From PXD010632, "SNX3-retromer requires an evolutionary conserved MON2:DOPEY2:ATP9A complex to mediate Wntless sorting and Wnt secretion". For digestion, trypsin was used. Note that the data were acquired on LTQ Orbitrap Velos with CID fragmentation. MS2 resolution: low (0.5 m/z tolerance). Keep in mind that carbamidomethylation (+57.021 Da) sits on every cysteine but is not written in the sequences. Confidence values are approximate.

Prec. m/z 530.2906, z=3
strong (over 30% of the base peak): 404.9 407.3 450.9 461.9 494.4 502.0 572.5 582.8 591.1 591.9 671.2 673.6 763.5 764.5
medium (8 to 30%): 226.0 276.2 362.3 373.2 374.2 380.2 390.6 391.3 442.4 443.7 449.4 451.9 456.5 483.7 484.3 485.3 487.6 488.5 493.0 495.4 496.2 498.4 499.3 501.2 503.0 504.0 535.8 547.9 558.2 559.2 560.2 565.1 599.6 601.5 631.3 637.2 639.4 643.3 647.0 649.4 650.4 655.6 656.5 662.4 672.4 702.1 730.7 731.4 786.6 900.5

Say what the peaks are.
407.3 is y3 | 649.4 is y5 | 763.5 is y6 | 900.5 is y7 | 450.9 is y7 2+ | 673.6 is y11 2+ | 391.3 is b3 | 501.2 is b4-H2O | 558.2 is b5-H2O | 404.9 is b7-H2O 2+ | 461.9 is b8-H2O 2+ | 373.2 is b3-H2O or y6-H2O 2+ | 650.4 is y5 isotope | 764.5 is y6 isotope

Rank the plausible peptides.
1) QDFQGLHNELLLR[+6.0201] (99%)

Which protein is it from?
Serine/threonine-protein kinase ATR (ATR, Q13535), residues 1070 to 1082.

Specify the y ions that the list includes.
y3, y5, y6, y7 and y11.